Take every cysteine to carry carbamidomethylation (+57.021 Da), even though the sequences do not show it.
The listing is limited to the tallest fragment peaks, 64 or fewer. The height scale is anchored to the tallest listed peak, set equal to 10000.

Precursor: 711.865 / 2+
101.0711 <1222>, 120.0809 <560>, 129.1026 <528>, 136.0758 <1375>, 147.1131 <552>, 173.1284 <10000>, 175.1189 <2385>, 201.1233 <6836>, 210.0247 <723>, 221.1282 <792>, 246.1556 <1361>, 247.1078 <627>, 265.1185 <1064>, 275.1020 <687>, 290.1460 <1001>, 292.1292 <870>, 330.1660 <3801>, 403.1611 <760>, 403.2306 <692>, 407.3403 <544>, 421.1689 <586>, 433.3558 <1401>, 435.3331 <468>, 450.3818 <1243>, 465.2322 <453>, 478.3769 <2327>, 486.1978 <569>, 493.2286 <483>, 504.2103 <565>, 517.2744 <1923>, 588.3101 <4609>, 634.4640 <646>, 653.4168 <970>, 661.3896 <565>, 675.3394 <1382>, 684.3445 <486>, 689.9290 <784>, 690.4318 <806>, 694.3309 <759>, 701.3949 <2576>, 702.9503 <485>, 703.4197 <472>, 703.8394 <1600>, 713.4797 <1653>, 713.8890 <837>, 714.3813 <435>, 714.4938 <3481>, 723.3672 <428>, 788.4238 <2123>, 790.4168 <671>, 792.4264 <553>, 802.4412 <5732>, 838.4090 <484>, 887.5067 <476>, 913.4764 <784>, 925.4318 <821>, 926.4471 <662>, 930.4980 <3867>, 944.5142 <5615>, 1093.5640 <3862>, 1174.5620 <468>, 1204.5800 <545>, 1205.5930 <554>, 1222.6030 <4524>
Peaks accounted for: 175.1189 y1 +R | 290.1460 y2 +D | 403.2306 y3 +I | 517.2744 y4 +N | 588.3101 y5 +A | 701.3949 y6 +L | 802.4412 y7 +T | 930.4980 y8 +Q | 1093.5640 y9 +Y | 1222.6030 y10 +E | 201.1233 b2 +TV | 330.1660 b3 +E | 493.2286 b4 +Y | 913.4764 y8-NH3 | 173.1284 a2 | 465.2322 a4 | 292.1292 int(YQ) | 403.1611 int(EYQ-H2O) | 421.1689 int(EYQ) | 101.0711 Imm-Q | 136.0758 Imm-Y
Best hit: TVEYQTLANIDR - 0.99
Modifications: none
Calculated monoisotopic mass: 1421.7151 Da
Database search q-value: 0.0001
Source protein: Processing protease (ymxG, P74016)
Protein positions: 233-244
Protein's organism: Synechocystis sp.

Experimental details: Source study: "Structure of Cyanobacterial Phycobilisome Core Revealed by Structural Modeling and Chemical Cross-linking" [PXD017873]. In terms of species, the sample is from Synechocystis sp. PCC 6803 substr. GT-S. The study aims to model the structure of the cyanobacterial phycobilisome core and its coupling to the photosystems. Isolated phycobilisome core preparations were cross-linked with an isotope-coded cross-linker, and the cross-links were identified by mass spectrometry. The cross-link restraints were combined with homology modeling. Sample conditions: treatment: BS3 chemical cross-linking. The enzyme used for digestion was trypsin. Mass spectrometer: Q Exactive HF.